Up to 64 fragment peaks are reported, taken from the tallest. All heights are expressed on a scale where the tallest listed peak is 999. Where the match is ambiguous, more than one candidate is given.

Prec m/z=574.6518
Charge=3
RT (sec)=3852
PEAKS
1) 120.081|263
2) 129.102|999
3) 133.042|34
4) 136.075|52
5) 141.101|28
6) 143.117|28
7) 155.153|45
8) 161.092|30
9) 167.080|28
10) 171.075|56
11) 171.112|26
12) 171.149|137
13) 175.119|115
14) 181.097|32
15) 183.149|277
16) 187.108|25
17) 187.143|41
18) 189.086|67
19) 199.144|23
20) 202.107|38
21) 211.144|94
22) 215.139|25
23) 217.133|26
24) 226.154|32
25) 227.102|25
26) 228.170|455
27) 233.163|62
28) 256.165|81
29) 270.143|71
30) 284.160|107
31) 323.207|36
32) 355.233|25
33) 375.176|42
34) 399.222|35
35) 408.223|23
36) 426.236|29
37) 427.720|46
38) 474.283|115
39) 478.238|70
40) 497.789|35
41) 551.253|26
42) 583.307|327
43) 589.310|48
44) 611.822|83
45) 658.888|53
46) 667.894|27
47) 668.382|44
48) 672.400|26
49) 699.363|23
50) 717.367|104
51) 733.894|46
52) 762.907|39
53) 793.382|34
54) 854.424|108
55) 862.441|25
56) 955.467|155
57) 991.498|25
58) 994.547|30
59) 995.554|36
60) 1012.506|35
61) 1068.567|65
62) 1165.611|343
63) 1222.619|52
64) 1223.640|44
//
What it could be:
1. [+57.0215]-VVSTLPITHQDWLR, probability 0.70
Precursor neutral mass: 1720.934 Da
Matched peaks: 129.102 = a1 | 228.170 = a2 | 1165.611 = y9 | 583.307 = y9++ | 183.149 = internal LP-CO | 955.467 = y7 | 474.283 = y3 | 175.119 = y1 | 854.424 = y6 | 717.367 = y5 | 211.144 = internal LP | 256.165 = b2 | 478.238 = y7++ | 189.086 = internal ST | 1068.567 = y8 | 171.075 = internal ST-H2O | 589.310 = y4 | 733.894 = y12++ | 427.720 = y6++ | 187.143 = internal TL-CO | 399.222 = internal STLP | 161.092 = internal ST-CO | 426.236 = b4-H2O | 215.139 = internal TL | 187.108 = internal VS | 699.363 = y5-H2O

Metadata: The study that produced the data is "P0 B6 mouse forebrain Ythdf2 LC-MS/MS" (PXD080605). This sample is of Mus musculus origin. Sample details: strain: C57BL/6; material: forebrain; time: postnatal day 0; genotype: wild type; treatment: Ythdf2 antibody pull-down; extract: co-immunoprecipitation, in-gel digest. The proteins underwent trypsin digestion. Data were collected with HCD fragmentation on Q Exactive Plus.